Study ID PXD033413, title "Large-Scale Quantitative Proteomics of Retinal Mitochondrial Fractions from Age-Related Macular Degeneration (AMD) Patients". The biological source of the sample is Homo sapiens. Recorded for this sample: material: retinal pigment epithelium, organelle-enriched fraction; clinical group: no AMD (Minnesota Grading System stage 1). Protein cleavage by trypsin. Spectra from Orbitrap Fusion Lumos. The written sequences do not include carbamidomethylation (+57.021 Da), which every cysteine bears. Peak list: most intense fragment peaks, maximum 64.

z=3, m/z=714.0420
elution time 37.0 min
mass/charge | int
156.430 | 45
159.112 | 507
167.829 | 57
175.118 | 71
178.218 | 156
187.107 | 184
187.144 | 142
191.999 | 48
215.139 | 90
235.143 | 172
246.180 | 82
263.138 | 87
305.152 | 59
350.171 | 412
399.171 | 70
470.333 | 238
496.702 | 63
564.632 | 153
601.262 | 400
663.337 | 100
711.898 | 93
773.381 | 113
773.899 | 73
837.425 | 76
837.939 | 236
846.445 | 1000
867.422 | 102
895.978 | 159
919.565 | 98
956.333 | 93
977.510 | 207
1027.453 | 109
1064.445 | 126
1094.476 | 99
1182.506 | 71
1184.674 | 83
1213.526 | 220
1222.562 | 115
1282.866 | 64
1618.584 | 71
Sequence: SVYVPGN(+0.98)HTHQASYKPLLK
Match probability: 85%
Alternatives: other, 15%
Mods: deamidation on N7; Calculated mass: 2139.1113 Da; Error: -3.3 ppm; Explained intensity: 57%; Cleavages seen: 8 of 18; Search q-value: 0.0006; Protein: Sec1 family domain-containing protein 2 (SCFD2, Q8WU76); Residues: 559-577; Organism: Homo sapiens; Observed mass: 2139.104 Da; Order not fixed by the main ion series: S1-V2, P5-N7, H8-T9, H10-Q11, A12-K15, L17-K19
Assigned peaks:
* 846.45 = y15(2+)
* 159.11 = a2
* 350.17 = b3
* 470.33 = y4
* 837.94 = y15-NH3(2+)
* 977.51 = y17(2+)
* 187.11 = b2
* 235.14 = VY-CO internal
* 895.98 = y16(2+)
* 187.14 = y3(2+)
* 919.57 = y8
* 711.90 = y12(2+)
* 263.14 = VY internal
* 1184.67 = y10